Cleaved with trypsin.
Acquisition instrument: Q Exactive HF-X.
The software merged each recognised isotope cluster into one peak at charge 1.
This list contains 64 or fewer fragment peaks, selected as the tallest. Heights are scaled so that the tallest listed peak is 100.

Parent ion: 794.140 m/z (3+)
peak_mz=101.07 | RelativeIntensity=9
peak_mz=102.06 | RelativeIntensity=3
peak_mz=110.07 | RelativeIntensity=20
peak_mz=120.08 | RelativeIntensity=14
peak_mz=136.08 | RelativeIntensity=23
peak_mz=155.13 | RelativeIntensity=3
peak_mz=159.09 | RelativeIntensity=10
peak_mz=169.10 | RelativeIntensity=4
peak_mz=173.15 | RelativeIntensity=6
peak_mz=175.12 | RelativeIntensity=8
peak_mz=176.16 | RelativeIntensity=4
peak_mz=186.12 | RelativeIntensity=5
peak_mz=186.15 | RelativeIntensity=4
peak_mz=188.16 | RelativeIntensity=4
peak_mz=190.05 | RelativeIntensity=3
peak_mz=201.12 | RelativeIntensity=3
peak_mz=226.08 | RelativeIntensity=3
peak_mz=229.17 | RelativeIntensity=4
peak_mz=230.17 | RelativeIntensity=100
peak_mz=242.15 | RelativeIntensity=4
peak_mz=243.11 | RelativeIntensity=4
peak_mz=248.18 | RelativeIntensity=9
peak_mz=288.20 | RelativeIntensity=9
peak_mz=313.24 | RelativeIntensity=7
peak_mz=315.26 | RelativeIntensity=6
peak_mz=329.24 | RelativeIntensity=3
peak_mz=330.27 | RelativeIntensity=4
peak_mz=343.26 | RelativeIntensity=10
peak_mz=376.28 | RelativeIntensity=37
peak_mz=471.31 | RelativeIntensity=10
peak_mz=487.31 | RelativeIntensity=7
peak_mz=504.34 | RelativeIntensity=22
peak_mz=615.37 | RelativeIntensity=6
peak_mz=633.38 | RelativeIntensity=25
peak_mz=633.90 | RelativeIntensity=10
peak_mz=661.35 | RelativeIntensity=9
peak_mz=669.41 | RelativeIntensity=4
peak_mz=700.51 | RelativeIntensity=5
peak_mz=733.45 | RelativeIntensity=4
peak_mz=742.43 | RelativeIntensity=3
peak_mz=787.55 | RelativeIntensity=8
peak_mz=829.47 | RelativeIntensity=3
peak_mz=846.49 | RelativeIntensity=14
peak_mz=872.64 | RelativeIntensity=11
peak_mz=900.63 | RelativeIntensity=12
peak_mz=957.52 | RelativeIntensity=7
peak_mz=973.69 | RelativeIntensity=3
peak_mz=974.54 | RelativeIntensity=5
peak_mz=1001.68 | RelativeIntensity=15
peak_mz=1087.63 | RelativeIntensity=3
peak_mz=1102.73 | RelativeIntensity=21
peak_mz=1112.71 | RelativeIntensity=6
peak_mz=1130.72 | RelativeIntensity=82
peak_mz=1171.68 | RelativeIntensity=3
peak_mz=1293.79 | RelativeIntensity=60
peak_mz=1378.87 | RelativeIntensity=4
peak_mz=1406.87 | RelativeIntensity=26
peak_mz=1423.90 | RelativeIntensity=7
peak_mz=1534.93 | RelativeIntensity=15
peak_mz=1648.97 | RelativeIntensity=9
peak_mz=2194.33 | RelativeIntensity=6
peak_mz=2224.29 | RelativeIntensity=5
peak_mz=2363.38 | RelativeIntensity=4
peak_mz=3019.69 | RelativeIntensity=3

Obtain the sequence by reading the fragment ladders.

The neutral mass calculated from the precursor m/z 794.140 and charge 3+ is 2379.398 Da.

From the C-terminus, the y series, with water plus one proton (19.018) as its origin:
y1 376.28: +357.26 = K(+229.16)
y2 504.34: +128.06 = Q
y3 633.38: +129.04 = E
y5 846.49: +213.11 = a gap (could be G + R, or N + V, in either order)
y6 974.54: +128.05 = Q
y7 1087.63: +113.09 = L/I
Gap from the last y ion to MH+: 1292.78 = a gap that this step does not resolve

b ladder as read from the N-terminus, with a proton (1.007) as the base:
b1 343.26: +342.25 = L/I with the terminal +229.16
b2 700.51: +357.25 = K(+229.16)
b3 787.55: +87.04 = S
b4 900.63: +113.08 = L/I
b5 1001.68: +101.05 = T
b6 1130.72: +129.04 = E
b7 1293.79: +163.07 = Y
b8 1406.87: +113.08 = L/I
b9 1534.93: +128.06 = Q
b10 1648.97: +114.04 = N

Between the cleavages of b 1648.97 and y 633.38, by the precursor mass: 99.06 = V

The matching peptide is (tmt)-IK(tmt)SLTEYLQNVEQK(tmt); 2379.398 Da is its calculated mass. Caveat: nothing in these steps tells L from I.

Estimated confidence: 0.99
Matched peaks:
mz,ion
101.07,immonium Q
102.06,immonium E
136.08,immonium Y
201.12,SL internal
230.17,whole tag
242.15,LQ internal
243.11,QN internal
315.26,a1
343.26,b1
376.28,y1
487.31,y2-NH3
504.34,y2
615.37,y3-H2O
633.38,y3
700.51,b2
787.55,b3
829.47,y5-NH3
846.49,y5
872.64,a4
900.63,b4
957.52,y6-NH3
973.69,a5
974.54,y6
1001.68,b5
1087.63,y7
1102.73,a6
1112.71,b6-H2O
1130.72,b6
1293.79,b7
1378.87,a8
1406.87,b8
1534.93,b9
1648.97,b10